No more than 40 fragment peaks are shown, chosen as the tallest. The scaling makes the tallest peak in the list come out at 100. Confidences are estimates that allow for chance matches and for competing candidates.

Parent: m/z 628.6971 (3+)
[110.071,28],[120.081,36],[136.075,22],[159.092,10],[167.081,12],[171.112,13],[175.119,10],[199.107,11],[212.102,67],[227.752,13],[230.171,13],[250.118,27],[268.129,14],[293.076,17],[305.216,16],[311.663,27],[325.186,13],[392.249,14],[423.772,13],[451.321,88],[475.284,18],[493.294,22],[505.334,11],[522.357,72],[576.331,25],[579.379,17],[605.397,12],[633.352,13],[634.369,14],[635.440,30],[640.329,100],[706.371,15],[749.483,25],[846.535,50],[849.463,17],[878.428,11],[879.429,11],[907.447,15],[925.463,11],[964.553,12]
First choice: [TMTpro]-STM[Oxidation]PTSLPNLAK[TMTpro]
Estimated confidence: 99%
Modifications: a TMTpro tag on the N-terminus, oxidation on M3 and a TMTpro tag on K12; Formula: C70[13C]14H144N16[15N]4O25S; Calculated monoisotopic mass: 1883.0683 Da; Precursor mass error: +0.6 ppm; Cleavages seen: 9 of 11; Neutral mass: 1883.069 Da; Order not fixed by the main ion series: P4-S6
Peak assignments: PT-CO internal 171.112 | PT internal 199.107 | PN internal 212.102 | whole tag 305.216 | LPN internal 325.186 | b1 392.249 | y5 2+ 423.772 | y1 451.321 | b2-H2O 475.284 | b2 493.294 | y2-NH3 505.334 | y2 522.357 | b3-CH4SO 576.331 | y3 635.440 | b3 640.329 | y4 749.483 | y5 846.535 | b6-H2O 907.447 | b6 925.463

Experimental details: Sample source (organism): Homo sapiens. Sample conditions: material: cells. Proteins were proteolysed with trypsin. Peptides were fragmented with HCD.